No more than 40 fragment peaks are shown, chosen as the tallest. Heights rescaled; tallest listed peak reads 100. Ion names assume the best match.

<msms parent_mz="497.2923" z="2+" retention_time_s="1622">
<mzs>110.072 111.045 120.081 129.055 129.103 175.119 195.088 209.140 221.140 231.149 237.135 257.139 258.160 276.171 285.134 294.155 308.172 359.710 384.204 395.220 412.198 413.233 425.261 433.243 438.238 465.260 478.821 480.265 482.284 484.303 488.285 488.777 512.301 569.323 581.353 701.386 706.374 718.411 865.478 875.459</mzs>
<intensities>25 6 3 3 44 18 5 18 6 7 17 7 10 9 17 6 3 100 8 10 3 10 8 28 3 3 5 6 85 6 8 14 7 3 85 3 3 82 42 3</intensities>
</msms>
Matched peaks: y1 +R (175.119), y3 +HL (425.261), y4 +G (482.284), y5 +V (581.353), y6 +H (718.411), y6²⁺ (359.710), y7 +F (865.478), y7²⁺ (433.243), b2 +KF (276.171), b3 +H (413.233), b4 +V (512.301), b5 +G (569.323), b6 +H (706.374), y4-NH3 (465.260), y6-NH3 (701.386), b2-H2O (258.160), b3-H2O (395.220), a4 (484.303), precursor-H2O²⁺ (488.285), precursor-NH3²⁺ (488.777), internal-GH (195.088), internal-HV-CO (209.140), internal-HV (237.135), internal-FH-CO (257.139), internal-FH (285.134), internal-HVG (294.155), internal-GHL (308.172), internal-FHV (384.204), immonium H (110.072), immonium F (120.081)
Proposed sequence: KFHVGHLR (secure)
Modifications: none | Monoisotopic mass: 992.5668 Da | Matched intensity: 88% | Bond coverage: 7 of 7 | Protein match: Probable arginine--tRNA ligase, mitochondrial (RARS2, Q5T160) | Observed mass: 992.570 Da

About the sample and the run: This sample is of Homo sapiens origin. Proteolysis: trypsin. Precursor fragmentation: HCD.